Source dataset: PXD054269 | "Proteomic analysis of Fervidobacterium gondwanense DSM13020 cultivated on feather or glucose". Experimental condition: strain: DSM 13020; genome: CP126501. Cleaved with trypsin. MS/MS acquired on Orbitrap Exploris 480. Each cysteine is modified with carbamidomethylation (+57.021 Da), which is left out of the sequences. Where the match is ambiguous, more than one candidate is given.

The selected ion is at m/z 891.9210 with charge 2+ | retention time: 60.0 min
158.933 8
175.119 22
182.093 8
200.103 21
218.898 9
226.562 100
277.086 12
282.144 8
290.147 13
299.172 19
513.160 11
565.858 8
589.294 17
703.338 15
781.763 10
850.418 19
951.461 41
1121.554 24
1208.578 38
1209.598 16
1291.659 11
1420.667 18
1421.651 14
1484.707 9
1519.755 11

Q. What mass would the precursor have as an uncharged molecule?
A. Computed: 1781.827 Da. Method: (m/z − 1.00728) × 2.

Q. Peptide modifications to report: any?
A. Yes. Present: oxidation on M5.

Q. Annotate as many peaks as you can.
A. 175.119: y1 | 182.093: b2-H2O | 200.103: b2 | 277.086: int(EM(+15.99)) | 282.144: b3-NH3 | 290.147: y2 | 299.172: b3 | 589.294: y5 | 703.338: y6 | 850.418: y7 | 951.461: y8 | 1121.554: y10 | 1208.578: y11 | 1420.667: y13-CH4SO

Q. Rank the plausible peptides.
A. QAVEM(+15.99)SGLTFNGIEDR
Certainty: confident

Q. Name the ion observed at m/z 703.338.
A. m/z 703.338 is identified as y6, representing the last 6 residues (NGIEDR), charge 1+.

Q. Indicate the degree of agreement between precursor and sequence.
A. Theory gives m/z 891.9200; the error is then +1.1 ppm.